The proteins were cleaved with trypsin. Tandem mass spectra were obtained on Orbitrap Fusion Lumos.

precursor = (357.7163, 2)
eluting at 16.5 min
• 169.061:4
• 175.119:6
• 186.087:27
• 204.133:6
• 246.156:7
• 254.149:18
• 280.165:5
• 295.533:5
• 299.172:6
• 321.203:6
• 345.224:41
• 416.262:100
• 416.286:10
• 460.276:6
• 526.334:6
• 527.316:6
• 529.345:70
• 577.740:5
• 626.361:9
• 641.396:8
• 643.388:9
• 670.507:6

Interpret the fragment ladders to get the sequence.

Precursor m/z 357.7163 at 2+ works out to 713.418 Da neutral mass.

y ions in order from the C-terminus, measured from water plus a proton (19.018):
y1 175.119: +156.101 = R
y2 246.156: +71.037 = A
y3 345.224: +99.068 = V
y4 416.262: +71.038 = A
y5 529.345: +113.083 = L/I
y6 643.388: +114.043 = N
From the last y ion up to MH+: 71.04 = A

The b ions, taken from the N-terminus, build up from a proton (1.007):
b2 186.087: +185.080 = a gap (could be A + N, or G + Q, in either order)
b3 299.172: +113.085 = L/I

The peptide that matches is ANIAVAR, with a calculated mass of 713.418 Da. The mass differences alone cannot distinguish L from I.

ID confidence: confident
Peak labels:
ion	m/z
y4	416.262
y5	529.345
y3	345.224
b2	186.087
y6-17	626.361
y6	643.388
y2	246.156
b3	299.172
y1	175.119
b2-17	169.061